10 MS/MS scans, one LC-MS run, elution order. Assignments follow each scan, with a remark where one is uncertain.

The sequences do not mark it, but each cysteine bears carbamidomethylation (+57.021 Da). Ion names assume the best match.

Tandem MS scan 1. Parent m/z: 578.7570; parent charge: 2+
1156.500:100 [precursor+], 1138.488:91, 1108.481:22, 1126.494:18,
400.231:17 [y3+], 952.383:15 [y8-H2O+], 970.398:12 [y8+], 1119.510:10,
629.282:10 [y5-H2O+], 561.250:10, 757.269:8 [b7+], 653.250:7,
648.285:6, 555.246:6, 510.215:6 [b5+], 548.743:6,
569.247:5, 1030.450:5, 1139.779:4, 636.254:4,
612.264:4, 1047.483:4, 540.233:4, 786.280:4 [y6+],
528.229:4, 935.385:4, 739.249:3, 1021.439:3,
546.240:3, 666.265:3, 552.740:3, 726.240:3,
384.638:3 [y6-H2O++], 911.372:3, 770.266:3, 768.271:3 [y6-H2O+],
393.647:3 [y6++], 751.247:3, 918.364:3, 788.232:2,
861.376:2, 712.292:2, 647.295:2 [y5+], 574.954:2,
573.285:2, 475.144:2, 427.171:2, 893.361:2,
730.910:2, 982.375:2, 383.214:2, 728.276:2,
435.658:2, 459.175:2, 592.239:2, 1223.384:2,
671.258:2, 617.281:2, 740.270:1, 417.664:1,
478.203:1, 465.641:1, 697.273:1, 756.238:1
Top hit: SVALDSCPQR, carrying an aluminium ion in place of three protons (+23.958 Da) at an undetermined site
Posterior probability: 0.90

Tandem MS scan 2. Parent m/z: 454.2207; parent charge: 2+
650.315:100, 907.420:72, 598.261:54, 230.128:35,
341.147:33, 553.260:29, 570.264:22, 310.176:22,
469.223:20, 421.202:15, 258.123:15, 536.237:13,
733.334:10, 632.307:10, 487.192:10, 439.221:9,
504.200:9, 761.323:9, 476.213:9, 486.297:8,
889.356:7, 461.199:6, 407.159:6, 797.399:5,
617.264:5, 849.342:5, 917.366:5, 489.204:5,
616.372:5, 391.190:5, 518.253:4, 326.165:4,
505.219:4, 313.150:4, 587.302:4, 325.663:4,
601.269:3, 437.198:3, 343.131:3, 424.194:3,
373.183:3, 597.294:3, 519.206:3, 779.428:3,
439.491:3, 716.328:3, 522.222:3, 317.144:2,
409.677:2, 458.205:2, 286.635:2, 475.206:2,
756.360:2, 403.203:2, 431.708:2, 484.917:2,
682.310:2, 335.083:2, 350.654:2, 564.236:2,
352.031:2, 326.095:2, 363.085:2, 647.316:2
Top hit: not identified

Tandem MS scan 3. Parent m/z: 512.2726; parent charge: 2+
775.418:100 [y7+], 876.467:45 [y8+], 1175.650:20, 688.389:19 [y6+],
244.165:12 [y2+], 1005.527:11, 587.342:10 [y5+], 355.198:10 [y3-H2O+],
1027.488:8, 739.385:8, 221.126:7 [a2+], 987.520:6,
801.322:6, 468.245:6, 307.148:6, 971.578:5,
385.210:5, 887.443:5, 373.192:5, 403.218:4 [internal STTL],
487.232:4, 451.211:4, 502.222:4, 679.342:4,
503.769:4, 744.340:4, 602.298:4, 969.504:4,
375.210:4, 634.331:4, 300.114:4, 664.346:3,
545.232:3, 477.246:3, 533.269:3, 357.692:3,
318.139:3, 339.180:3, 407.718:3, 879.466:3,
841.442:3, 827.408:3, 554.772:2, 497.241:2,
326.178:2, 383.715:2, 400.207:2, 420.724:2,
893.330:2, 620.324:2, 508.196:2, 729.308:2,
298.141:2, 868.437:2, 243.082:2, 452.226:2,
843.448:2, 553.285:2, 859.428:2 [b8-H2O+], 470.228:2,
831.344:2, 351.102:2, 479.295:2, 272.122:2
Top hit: FTSTTLEPK
Posterior probability: 0.50
Runners-up: FTSTTIEPK (0.50)

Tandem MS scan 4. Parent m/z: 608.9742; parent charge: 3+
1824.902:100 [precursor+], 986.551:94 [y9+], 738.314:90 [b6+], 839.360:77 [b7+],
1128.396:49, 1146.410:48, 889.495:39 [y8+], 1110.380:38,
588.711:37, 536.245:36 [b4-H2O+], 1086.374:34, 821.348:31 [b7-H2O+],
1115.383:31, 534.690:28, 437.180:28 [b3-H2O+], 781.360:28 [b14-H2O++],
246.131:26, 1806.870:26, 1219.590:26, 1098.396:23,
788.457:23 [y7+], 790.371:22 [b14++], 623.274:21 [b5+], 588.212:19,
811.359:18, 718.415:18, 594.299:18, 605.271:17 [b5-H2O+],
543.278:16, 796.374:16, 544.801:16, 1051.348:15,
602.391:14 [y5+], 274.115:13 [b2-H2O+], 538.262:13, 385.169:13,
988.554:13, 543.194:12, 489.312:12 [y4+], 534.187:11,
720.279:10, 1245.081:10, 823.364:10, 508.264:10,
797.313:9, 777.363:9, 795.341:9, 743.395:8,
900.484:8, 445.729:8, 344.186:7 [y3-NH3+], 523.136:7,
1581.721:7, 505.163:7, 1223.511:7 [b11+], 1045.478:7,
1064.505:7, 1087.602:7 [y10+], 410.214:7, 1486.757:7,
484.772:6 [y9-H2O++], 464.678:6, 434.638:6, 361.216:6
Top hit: QYYVS[-18.0106]DTPTADIKDVK
Posterior probability: 0.60
Runners-up: QYYVSD[-18.0106]TPTADIKDVK (0.20); something else (0.20)

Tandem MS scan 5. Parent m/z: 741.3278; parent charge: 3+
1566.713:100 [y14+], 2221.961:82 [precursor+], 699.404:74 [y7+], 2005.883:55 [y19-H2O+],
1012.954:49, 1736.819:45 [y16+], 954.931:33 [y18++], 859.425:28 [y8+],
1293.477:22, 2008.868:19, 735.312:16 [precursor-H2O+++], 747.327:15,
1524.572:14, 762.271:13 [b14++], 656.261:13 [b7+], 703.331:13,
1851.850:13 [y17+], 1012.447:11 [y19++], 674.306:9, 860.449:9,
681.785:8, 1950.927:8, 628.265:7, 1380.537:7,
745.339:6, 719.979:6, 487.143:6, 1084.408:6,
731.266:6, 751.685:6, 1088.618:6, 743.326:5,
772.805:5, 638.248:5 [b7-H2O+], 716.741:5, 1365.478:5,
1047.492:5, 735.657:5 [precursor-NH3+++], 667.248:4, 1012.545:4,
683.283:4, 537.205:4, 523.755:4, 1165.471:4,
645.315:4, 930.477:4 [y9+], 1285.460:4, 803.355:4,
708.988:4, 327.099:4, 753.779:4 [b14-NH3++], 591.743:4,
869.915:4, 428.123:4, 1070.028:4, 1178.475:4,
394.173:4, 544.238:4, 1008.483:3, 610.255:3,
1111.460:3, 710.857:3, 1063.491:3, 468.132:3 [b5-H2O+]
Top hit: DT[-18.0106]DGDGIYDKDDACPDVAGLK
Posterior probability: 0.20
Runners-up: D[-18.0106]TDGDGIYDKDDACPDVAGLK (0.15); something else (0.65)

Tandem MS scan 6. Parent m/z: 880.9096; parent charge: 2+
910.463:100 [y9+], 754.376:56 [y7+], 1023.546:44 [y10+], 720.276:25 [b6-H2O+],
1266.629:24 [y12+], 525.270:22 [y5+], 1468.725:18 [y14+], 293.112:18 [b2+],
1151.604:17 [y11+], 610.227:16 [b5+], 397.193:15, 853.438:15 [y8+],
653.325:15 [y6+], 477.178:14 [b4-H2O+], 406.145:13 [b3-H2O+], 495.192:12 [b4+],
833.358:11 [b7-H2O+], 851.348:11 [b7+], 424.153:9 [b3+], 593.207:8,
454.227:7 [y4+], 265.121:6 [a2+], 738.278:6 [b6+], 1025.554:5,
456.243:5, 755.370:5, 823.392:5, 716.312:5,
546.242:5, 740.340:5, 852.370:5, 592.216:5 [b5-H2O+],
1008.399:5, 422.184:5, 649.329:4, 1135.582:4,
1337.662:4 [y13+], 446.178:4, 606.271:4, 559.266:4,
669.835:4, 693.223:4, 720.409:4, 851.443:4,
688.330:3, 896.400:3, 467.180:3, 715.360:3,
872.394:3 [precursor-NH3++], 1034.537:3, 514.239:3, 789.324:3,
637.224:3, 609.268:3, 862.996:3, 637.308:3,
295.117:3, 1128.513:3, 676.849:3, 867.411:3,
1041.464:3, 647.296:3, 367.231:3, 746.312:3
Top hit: EYMADQLGVTQAGYSK
Posterior probability: 0.99
Precursor mass error: -2.3 ppm; Explained intensity: 73%; Specificity: one end was not made by the enzyme

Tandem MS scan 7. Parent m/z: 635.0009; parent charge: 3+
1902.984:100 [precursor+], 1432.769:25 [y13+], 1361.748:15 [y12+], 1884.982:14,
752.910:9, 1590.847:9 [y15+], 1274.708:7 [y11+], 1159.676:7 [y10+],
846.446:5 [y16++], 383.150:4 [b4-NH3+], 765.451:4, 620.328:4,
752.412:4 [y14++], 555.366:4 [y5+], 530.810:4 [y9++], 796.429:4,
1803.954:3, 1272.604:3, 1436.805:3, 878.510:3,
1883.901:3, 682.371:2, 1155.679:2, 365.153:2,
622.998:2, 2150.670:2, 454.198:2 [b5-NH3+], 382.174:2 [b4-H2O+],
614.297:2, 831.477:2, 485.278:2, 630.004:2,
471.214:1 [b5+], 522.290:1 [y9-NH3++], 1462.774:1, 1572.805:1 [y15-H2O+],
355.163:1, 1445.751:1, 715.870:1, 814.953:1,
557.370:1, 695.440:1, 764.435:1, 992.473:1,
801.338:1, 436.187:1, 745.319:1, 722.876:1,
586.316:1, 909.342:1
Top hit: QT[-18.0106]TSAASDVFMARPILGR
Posterior probability: 0.85
Runners-up: something else (0.15)
Precursor mass error: +1.4 ppm; Explained intensity: 69%

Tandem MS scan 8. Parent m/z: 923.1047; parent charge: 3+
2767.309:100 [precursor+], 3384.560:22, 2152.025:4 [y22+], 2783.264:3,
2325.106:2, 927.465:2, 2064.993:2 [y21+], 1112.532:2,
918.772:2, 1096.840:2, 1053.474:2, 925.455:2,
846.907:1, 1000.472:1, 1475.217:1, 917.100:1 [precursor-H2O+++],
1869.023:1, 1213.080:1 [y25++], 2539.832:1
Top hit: AAAETTASASTNAPAATLGDNNDVLAALK, carrying a calcium ion in place of two protons (+37.947 Da) at an undetermined site
Posterior probability: 0.40
Runners-up: something else (0.60)

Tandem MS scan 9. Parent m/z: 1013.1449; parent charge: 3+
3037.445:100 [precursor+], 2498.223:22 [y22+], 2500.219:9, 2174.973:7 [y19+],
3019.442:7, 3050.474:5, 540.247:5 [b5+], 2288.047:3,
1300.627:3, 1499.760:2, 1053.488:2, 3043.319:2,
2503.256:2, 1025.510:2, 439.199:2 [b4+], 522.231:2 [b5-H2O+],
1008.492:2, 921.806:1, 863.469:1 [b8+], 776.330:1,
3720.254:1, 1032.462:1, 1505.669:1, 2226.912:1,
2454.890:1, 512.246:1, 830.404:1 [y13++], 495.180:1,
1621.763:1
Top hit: GFAYTPIIASGNN[+0.9840]ANVLHYIENNQQCK
Posterior probability: 0.20
Runners-up: GFAYTPIIASGN[+0.9840]NANVLHYIENNQQCK (0.20); something else (0.60)

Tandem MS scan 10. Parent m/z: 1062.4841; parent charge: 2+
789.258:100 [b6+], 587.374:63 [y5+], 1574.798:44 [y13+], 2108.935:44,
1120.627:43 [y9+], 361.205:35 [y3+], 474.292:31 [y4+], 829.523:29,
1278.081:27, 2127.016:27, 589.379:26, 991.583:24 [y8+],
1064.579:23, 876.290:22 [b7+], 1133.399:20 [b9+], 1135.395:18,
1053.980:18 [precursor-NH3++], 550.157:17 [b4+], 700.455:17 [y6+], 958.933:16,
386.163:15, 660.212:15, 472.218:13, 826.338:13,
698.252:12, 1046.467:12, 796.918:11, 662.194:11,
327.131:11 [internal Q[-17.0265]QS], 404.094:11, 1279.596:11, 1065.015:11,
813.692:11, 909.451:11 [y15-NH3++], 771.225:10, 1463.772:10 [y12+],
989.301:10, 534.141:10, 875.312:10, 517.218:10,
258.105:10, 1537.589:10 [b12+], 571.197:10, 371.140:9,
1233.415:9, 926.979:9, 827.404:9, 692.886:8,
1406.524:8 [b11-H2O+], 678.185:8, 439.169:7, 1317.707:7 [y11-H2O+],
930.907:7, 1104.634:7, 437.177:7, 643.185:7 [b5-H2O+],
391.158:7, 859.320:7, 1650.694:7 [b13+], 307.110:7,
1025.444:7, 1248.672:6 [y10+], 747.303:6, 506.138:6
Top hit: CEMEQ[-17.0265]QSQEYQILLDVK
Posterior probability: 0.70
Runners-up: something else (0.30)

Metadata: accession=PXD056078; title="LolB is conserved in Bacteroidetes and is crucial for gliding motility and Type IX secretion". This sample is of Flavobacterium johnsoniae origin. Proteolytic enzyme: trypsin. Instrument for these spectra: timsTOF Pro.